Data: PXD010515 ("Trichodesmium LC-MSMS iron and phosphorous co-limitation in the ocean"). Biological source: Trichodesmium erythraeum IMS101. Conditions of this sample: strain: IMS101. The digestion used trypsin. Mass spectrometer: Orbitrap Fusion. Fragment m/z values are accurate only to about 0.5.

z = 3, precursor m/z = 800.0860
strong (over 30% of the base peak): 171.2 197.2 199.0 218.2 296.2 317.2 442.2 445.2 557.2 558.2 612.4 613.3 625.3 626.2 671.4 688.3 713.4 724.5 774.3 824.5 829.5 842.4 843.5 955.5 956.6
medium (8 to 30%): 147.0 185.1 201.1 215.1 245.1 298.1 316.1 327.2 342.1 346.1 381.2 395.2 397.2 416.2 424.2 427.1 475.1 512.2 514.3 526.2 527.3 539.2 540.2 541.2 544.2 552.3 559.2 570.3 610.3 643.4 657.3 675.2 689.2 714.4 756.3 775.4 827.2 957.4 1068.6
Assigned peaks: 147.0 y1; 171.2 a2; 199.0 b2; 201.1 y2-NH3; 218.2 y2; 317.2 y3; 381.2 b4-H2O; 416.2 y4; 514.3 b5; 612.4 y6; 613.3 y6 iso1; 625.3 b6-H2O; 643.4 b6; 713.4 y7; 714.4 y7 iso1; 756.3 b7-H2O; 774.3 b7; 775.4 b7 iso1; 842.4 y8; 955.5 y9; 956.6 y9 iso1; 1068.6 y10
Call: VVSLDEMPNTEDILETPVVVAK
ID confidence: very strong
Modified residues: none
Chemical formula: C105H176N24O37S
Cleavages seen: 13 of 21
Source protein: Aconitate hydratase B (Tery_0664, Q118H1)
Taxon: Trichodesmium erythraeum